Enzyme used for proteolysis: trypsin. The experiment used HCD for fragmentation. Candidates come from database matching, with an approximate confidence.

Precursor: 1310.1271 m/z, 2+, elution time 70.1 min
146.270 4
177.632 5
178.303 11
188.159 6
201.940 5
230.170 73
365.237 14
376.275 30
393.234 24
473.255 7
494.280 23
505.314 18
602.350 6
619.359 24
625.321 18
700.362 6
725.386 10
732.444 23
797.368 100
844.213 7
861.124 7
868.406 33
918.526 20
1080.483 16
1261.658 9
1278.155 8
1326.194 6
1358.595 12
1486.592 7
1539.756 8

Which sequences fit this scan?
(+229.16)-YTMGDAPDYDQSQWLNEK(+229.16)
How sure: confident, 99%

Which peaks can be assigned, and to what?
ion	m/z
cleaved tag	230.17
a1	365.24
y1	376.28
b1	393.23
b2	494.28
y2	505.31
y3	619.36
b3	625.32
y4	732.44
b5	797.37
b6	868.41
y5	918.53
b8	1080.48
y8	1261.66
y10	1539.76